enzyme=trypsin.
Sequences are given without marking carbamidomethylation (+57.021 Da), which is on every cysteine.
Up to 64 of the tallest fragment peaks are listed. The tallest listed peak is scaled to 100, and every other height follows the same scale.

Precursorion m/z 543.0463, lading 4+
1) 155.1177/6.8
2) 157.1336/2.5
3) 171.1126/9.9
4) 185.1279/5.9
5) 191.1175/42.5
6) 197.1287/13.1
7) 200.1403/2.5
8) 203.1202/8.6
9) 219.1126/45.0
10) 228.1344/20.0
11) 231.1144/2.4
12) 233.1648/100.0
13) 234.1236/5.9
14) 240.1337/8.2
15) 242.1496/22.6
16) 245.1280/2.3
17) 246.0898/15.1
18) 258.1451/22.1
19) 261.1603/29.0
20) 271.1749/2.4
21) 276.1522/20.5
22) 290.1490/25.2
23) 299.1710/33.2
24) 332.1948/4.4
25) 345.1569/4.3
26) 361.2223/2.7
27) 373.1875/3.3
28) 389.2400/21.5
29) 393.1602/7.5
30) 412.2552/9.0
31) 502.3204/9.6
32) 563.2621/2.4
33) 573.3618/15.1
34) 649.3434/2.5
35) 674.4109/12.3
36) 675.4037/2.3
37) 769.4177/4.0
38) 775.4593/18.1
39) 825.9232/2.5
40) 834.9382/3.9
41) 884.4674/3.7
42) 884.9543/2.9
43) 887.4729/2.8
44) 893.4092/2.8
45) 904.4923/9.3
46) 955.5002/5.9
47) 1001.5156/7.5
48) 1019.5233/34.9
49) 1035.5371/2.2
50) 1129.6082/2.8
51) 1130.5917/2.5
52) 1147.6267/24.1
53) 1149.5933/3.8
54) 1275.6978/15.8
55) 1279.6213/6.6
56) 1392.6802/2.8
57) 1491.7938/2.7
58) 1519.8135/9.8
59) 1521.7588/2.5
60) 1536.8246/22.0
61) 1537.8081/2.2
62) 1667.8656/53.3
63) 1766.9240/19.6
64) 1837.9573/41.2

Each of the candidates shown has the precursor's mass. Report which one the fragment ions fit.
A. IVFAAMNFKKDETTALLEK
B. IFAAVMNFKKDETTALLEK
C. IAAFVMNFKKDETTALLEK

B, that is, IFAAVMNFKKDETTALLEK. Matched fragment ions of the b and y series: 12 for A, 16 for B and 14 for C.

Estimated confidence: 0.99
Explained peaks:
m/z 276.1522: y2 +EK
m/z 389.2400: y3 +L
m/z 502.3204: y4 +L
m/z 573.3618: y5 +A
m/z 674.4109: y6 +T
m/z 775.4593: y7 +T
m/z 904.4923: y8 +E
m/z 1019.5233: y9 +D
m/z 1147.6267: y10 +K
m/z 1275.6978: y11 +K
m/z 1536.8246: y13 +NF
m/z 1766.9240: y15 +VM
m/z 1837.9573: y16 +A
m/z 261.1603: b2 +IF
m/z 332.1948: b3 +A
m/z 1667.8656: b15
m/z 258.1451: y2-H2O
m/z 887.4729: y8-NH3
m/z 1001.5156: y9-H2O
m/z 1129.6082: y10-H2O
m/z 1130.5917: y10-NH3
m/z 1519.8135: y13-NH3
m/z 825.9232: b15-NH3++
m/z 233.1648: a2
m/z 157.1336: internal AL-CO
m/z 171.1126: internal AV
m/z 185.1279: internal AL
m/z 191.1175: internal FA-CO
m/z 203.1202: internal VM-CO
m/z 219.1126: internal FA
m/z 231.1144: internal VM
m/z 242.1496: internal AAV
m/z 246.0898: internal MN
m/z 290.1490: internal FAA
m/z 345.1569: internal VMN
m/z 373.1875: internal AAVM
m/z 393.1602: internal MNF